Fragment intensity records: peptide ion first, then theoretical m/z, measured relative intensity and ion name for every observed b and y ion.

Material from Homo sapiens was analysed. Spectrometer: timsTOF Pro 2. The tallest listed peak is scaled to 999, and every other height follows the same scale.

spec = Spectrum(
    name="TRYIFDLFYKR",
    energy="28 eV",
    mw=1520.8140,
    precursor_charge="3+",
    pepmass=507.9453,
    peak_list=[
    (303.214, 657, "y2"),
    (421.219, 314, "b3"),
    (421.232, 785, "y6++"),
    (466.277, 685, "y3"),
    (534.303, 814, "b4"),
    (613.346, 913, "y4"),
    (681.372, 685, "b5"),
    (726.430, 357, "y5"),
    (796.399, 999, "b6"),
    (841.457, 414, "y6"),
    (909.483, 143, "b7"),
    (988.525, 157, "y7")
]
)

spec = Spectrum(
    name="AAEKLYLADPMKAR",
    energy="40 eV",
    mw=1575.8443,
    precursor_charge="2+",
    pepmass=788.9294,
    peak_list=[
    (246.156, 392, "y2"),
    (272.124, 161, "b3"),
    (374.251, 230, "y3"),
    (400.219, 384, "b4"),
    (513.303, 423, "b5"),
    (602.344, 999, "y5"),
    (676.366, 277, "b6"),
    (717.371, 307, "y6"),
    (788.408, 676, "y7"),
    (789.451, 453, "b7"),
    (860.488, 77, "b8"),
    (901.492, 269, "y8"),
    (975.515, 85, "b9"),
    (1064.556, 246, "y9"),
    (1177.640, 323, "y10"),
    (1305.735, 307, "y11"),
    (1402.740, 77, "b13")
]
)

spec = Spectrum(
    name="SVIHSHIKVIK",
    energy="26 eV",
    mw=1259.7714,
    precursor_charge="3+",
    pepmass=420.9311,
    peak_list=[
    (260.197, 785, "y2"),
    (359.265, 535, "y3"),
    (412.771, 999, "y7++"),
    (437.251, 440, "b4"),
    (481.301, 535, "y8++"),
    (487.360, 119, "y4"),
    (524.283, 773, "b5"),
    (537.843, 357, "y9++"),
    (587.377, 119, "y10++"),
    (600.444, 464, "y5"),
    (661.342, 274, "b6"),
    (737.503, 131, "y6"),
    (774.426, 119, "b7"),
    (824.535, 749, "y7"),
    (1001.589, 143, "b9")
]
)

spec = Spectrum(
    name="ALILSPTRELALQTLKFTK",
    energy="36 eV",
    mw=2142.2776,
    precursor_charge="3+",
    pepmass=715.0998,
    peak_list=[
    (298.213, 660, "b3"),
    (489.803, 161, "y8++"),
    (737.456, 338, "y6"),
    (865.514, 161, "y7"),
    (867.001, 435, "y15++"),
    (980.086, 999, "y17++"),
    (1165.694, 387, "b11")
]
)

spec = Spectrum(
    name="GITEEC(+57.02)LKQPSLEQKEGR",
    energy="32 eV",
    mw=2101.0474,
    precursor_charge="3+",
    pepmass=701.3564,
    peak_list=[
    (430.235, 999, "y7++"),
    (489.278, 289, "y4"),
    (522.278, 644, "y9++"),
    (530.261, 302, "b9++"),
    (617.337, 736, "y5"),
    (746.379, 381, "y6"),
    (786.912, 421, "y13++"),
    (851.433, 723, "y14++"),
    (915.954, 631, "y15++"),
    (935.964, 670, "b16++"),
    (966.478, 131, "y16++"),
    (1043.548, 421, "y9"),
    (1059.514, 368, "b9")
]
)

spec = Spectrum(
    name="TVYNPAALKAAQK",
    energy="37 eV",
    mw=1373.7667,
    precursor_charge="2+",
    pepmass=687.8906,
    peak_list=[
    (201.123, 346, "b2"),
    (275.171, 453, "y2"),
    (346.208, 400, "y3"),
    (364.187, 999, "b3"),
    (417.246, 546, "y4"),
    (478.230, 719, "b4"),
    (545.341, 280, "y5"),
    (575.282, 320, "b5"),
    (658.425, 146, "y6"),
    (729.462, 293, "y7"),
    (800.499, 133, "y8"),
    (897.552, 826, "y9"),
    (1011.595, 653, "y10"),
    (1100.610, 133, "b11"),
    (1174.658, 146, "y11")
]
)

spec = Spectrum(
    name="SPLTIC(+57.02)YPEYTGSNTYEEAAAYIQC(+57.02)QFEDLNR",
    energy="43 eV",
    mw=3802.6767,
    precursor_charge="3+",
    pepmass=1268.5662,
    peak_list=[
    (289.162, 999, "y2"),
    (298.176, 271, "b3"),
    (517.273, 160, "y4"),
    (646.315, 728, "y5"),
    (661.812, 296, "y10++"),
    (814.380, 481, "y13++"),
    (849.899, 395, "y14++"),
    (1081.473, 321, "y8"),
    (1209.532, 185, "y9"),
    (1211.534, 136, "y20++"),
    (1224.561, 123, "b10"),
    (1240.045, 123, "y21++"),
    (1372.101, 123, "y23++"),
    (1485.679, 345, "y11"),
    (1556.716, 271, "y12")
]
)

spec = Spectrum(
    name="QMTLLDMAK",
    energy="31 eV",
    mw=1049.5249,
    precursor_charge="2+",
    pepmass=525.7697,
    peak_list=[
    (349.190, 426, "y3"),
    (361.154, 418, "b3"),
    (464.217, 262, "y4"),
    (577.301, 999, "y5"),
    (690.385, 679, "y6"),
    (791.433, 557, "y7"),
    (922.474, 172, "y8")
]
)

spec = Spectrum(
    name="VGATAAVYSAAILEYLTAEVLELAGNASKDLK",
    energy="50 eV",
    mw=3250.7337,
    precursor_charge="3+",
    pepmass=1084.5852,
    peak_list=[
    (228.134, 338, "b3"),
    (260.197, 233, "y2"),
    (329.182, 388, "b4"),
    (375.224, 201, "y3"),
    (400.219, 999, "b5"),
    (471.256, 931, "b6"),
    (503.319, 333, "y4"),
    (570.325, 283, "b7"),
    (573.312, 319, "y11++"),
    (590.351, 91, "y5"),
    (629.854, 150, "y12++"),
    (661.388, 110, "y6"),
    (733.388, 96, "b8"),
    (775.431, 182, "y7"),
    (820.420, 187, "b9"),
    (829.952, 260, "y16++"),
    (832.452, 187, "y8"),
    (886.494, 196, "y17++"),
    (891.457, 169, "b10"),
    (903.489, 365, "y9"),
    (962.494, 137, "b11"),
    (968.025, 210, "y18++"),
    (1016.573, 205, "y10"),
    (1032.547, 433, "y19++"),
    (1075.578, 274, "b12"),
    (1089.089, 246, "y20++"),
    (1145.616, 196, "y11"),
    (1145.631, 274, "y21++"),
    (1181.149, 173, "y22++"),
    (1188.662, 50, "b13"),
    (1216.668, 329, "y23++"),
    (1258.700, 301, "y12"),
    (1260.184, 342, "y24++"),
    (1317.705, 114, "b14"),
    (1341.715, 671, "y25++"),
    (1357.769, 141, "y13"),
    (1391.250, 442, "y26++"),
    (1426.768, 365, "y27++"),
    (1462.287, 137, "y28++"),
    (1486.811, 269, "y14"),
    (1512.811, 219, "y29++"),
    (1548.329, 192, "y30++"),
    (1557.848, 46, "y15"),
    (1658.896, 233, "y16")
]
)